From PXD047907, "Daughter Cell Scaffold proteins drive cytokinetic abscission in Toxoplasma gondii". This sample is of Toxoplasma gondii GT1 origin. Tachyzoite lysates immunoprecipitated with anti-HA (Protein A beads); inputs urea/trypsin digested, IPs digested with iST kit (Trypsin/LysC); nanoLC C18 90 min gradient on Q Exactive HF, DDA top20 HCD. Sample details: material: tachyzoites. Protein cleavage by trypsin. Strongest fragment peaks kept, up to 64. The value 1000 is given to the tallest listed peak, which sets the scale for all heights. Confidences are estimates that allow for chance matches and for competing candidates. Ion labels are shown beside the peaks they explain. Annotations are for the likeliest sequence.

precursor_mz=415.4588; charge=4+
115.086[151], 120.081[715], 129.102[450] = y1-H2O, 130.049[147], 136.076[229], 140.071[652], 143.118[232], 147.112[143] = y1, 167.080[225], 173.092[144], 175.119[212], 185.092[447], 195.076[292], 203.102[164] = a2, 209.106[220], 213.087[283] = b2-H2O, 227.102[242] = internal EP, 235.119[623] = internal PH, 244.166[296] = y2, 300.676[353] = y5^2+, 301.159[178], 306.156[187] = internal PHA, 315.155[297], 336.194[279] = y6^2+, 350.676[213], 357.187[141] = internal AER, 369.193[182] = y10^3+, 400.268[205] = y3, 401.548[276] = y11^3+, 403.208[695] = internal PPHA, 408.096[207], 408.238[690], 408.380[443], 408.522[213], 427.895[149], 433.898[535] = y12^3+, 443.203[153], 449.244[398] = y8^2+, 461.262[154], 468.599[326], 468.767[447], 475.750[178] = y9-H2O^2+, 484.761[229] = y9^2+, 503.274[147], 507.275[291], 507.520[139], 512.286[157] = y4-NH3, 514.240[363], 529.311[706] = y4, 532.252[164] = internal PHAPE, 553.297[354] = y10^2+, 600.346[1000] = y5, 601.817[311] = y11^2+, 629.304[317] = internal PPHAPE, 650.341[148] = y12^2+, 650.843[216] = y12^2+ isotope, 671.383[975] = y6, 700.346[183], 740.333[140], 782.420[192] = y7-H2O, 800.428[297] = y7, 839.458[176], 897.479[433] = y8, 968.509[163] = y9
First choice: ETEPPHAPEAAERPK
Confidence: high
Chemical formula: C71H111N21O25 | Error: +0.1 ppm | Matched intensity: 57% | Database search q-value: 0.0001 | Source protein: Putative 26S proteasome regulatory subunit 7 (TGGT1_277500, S7WFK2) | Precursor neutral mass: 1657.806 Da | Residues whose order the peaks leave open: E1-E3